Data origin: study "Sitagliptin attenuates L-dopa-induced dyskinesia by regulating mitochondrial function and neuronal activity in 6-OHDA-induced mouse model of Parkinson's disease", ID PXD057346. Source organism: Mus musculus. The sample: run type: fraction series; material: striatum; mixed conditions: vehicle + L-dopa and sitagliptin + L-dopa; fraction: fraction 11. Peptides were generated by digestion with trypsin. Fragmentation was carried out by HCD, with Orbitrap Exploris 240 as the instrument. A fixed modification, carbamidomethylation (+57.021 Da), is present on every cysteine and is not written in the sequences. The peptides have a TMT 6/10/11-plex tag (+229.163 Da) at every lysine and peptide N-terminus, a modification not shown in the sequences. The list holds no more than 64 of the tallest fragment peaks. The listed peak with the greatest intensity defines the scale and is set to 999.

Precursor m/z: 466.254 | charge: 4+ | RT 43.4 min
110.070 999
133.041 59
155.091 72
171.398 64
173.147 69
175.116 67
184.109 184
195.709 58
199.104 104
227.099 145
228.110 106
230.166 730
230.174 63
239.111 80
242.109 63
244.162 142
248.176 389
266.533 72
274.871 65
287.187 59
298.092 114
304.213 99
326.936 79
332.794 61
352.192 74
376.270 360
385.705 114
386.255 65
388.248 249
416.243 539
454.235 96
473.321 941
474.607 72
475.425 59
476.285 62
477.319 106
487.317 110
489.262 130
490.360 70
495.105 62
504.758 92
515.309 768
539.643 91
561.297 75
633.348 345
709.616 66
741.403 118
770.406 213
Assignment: WVPEITHHCPK (high, 99%)
PTMs: only the fixed ones
Calculated mass: 1861.0075 Da
Matched intensity: 72%
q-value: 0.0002
Protein: Cell division control protein 42 homolog (Cdc42, P60766)
Residues whose order the peaks leave open: P3-E4
Ion assignments:
110.070 999 immonium H
133.041 59 immonium C(cam)
155.091 72 unknown
171.398 64 unknown
173.147 69 unknown
175.116 67 unknown
184.109 184 unknown
195.709 58 unknown
199.104 104 internal PE-CO
227.099 145 internal PE
228.110 106 unknown
230.166 730 cleaved tag
230.174 63 unknown
239.111 80 internal TH
242.109 63 unknown
244.162 142 unknown
248.176 389 unknown
266.533 72 unknown
274.871 65 unknown
287.187 59 unknown
298.092 114 internal HC
304.213 99 unknown
326.936 79 unknown
332.794 61 unknown
352.192 74 internal ITH
376.270 360 y1
385.705 114 y4++
386.255 65 unknown
388.248 249 a1
416.243 539 b1
454.235 96 y5++
473.321 941 y2
474.607 72 unknown
475.425 59 unknown
476.285 62 unknown
477.319 106 unknown
487.317 110 a2
489.262 130 unknown
490.360 70 unknown
495.105 62 unknown
504.758 92 y6++
515.309 768 b2
539.643 91 unknown
561.297 75 y7++
633.348 345 y3
709.616 66 unknown
741.403 118 b4
770.406 213 y4